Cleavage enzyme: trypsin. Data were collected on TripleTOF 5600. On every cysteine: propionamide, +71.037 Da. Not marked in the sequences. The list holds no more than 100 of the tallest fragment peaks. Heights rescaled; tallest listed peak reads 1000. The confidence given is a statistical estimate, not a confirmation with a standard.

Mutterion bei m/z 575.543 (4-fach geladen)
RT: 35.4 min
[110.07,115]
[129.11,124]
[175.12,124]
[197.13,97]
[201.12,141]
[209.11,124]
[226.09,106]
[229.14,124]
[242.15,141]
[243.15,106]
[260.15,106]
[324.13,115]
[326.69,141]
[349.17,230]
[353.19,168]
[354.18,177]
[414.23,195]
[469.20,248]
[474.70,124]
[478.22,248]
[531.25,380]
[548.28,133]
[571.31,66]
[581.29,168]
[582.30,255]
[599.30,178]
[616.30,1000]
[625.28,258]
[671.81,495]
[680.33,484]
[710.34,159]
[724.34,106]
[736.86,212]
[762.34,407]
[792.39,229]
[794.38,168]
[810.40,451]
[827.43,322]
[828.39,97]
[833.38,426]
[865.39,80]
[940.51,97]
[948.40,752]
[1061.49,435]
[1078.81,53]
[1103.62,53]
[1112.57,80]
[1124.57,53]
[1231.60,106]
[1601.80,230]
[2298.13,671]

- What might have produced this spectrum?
  QNKDLVELQGLIDAHFECR - very high

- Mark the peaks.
  625.28 [y(4)] | 762.34 [y(5)] | 833.38 [y(6)] | 948.40 [y(7)] | 474.70 [y(7)++] | 1061.49 [y(8)] | 531.25 [y(8)++] | 1231.60 [y(10)] | 616.30 [y(10)++] | 680.33 [y(11)++] | 736.86 [y(12)++] | 1601.80 [y(13)] | 599.30 [b(5)] | 827.43 [b(7)] | 940.51 [b(8)] | 671.81 [y(11)-NH3++] | 792.39 [y(13)-H2O++] | 353.19 [b(3)-H2O] | 354.18 [b(3)-NH3] | 469.20 [b(4)-NH3] | 810.40 [b(7)-NH3] | 242.15 [int(LQ)] | 243.15 [int(NK)] | 324.13 [int(DAH)] | 110.07 [imm(H)]

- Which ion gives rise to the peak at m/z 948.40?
  At m/z 948.40: y(7), corresponding to the last 7 residues (DAHFECR), charge 1+.

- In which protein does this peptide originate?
  Troponin T type 3a (skeletal, fast) (tnnt3a, A0A8C4NRE8), residues 95 to 113.

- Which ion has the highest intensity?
  The signal at m/z 616.30 is annotated y(10)++: the last 10 residues (GLIDAHFECR), charge 2+.